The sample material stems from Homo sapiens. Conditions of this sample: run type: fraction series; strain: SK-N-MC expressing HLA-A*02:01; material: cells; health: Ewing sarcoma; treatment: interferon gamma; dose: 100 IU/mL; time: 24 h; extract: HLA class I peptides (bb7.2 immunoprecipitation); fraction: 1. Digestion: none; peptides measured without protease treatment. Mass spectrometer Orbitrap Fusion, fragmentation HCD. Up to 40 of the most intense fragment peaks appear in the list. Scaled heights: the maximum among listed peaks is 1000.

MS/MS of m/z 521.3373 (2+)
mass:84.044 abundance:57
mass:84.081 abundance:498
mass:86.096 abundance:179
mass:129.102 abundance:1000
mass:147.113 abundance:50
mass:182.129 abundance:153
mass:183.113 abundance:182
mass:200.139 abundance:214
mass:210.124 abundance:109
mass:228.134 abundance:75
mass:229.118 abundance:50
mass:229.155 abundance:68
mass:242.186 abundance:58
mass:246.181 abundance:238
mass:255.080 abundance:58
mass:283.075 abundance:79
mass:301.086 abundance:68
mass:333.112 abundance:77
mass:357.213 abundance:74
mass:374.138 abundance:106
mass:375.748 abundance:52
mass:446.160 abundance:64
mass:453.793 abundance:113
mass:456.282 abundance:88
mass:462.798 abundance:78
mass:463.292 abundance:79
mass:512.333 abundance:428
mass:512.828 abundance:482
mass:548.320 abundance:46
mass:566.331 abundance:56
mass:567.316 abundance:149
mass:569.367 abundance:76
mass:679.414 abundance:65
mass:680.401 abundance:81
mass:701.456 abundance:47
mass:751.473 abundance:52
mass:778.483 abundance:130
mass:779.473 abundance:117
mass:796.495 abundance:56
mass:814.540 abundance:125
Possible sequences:
#1 QVLKDLVKV (almost certain)
Modifications: none
Molecular formula: C48H88N12O13
Calculated mass: 1040.6594 Da
Cleavages seen: 4 of 8
Source protein: Eukaryotic translation initiation factor 3 subunit E (EIF3E, P60228)
Residues: 272-280
Organism: Homo sapiens
Observed mass: 1040.660 Da
Order not shown by the fragments: Q1-V2, K4-V7
Marked peaks: 246.181 -> y2, 701.456 -> y6, 814.540 -> y7, 228.134 -> b2, 796.495 -> b7, 462.798 -> b8++, 229.155 -> y2-NH3, 210.124 -> b2-H2O, 566.331 -> b5-H2O, 567.316 -> b5-NH3, 679.414 -> b6-H2O, 680.401 -> b6-NH3, 778.483 -> b7-H2O, 779.473 -> b7-NH3, 453.793 -> b8-H2O++, 200.139 -> a2, 512.333 -> prec-H2O++, 512.828 -> prec-NH3++, 229.118 -> internal-DL, 242.186 -> internal-LK, 357.213 -> internal-LKD, 456.282 -> internal-VLKD, 84.044 -> imm. Q-NH3, 84.081 -> imm. K-NH3, 86.096 -> imm. L/I